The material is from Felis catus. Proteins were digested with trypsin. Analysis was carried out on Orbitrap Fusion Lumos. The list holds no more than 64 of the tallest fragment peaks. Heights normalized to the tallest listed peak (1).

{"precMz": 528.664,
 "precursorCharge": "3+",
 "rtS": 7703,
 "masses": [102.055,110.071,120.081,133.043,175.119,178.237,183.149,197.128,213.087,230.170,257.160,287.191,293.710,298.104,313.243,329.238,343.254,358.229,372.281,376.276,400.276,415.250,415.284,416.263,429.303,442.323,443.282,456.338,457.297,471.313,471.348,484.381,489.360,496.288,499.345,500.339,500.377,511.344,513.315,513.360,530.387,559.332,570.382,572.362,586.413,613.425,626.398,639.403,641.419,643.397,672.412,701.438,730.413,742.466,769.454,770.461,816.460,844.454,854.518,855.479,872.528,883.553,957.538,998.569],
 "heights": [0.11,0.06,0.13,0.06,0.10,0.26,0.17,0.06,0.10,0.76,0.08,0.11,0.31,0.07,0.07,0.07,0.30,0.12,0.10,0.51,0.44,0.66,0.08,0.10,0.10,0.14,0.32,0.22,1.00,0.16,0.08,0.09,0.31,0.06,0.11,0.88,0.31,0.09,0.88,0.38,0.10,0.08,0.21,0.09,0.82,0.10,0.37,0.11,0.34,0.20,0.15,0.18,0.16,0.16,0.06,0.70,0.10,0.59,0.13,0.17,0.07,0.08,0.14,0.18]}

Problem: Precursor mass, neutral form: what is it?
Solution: The calculation (m/z − 1.00728) × 3 returns 1582.970 Da.

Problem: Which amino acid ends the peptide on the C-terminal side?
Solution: Lysine, symbol K.

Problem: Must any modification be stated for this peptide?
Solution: Yes, it has a TMT 6/10/11-plex tag on the N-terminus and a TMT 6/10/11-plex tag on K10.

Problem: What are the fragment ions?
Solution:
376.28,y1 +K[TMT6plex]
489.36,y2 +L
586.41,y3 +P
293.71,y3++
701.44,y4 +D
343.25,b1 +[TMT6plex]-L
456.34,b2 +L
513.36,b3 +G
641.42,b4 +Q
770.46,b5 +E
883.55,b6 +I
998.57,b7 +D
471.35,y2-H2O
613.43,a4
742.47,a5
102.06,immonium E
230.17,intact tag

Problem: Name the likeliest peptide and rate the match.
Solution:
1. [TMT6plex]-LLGQEIDPLK[TMT6plex] (99%)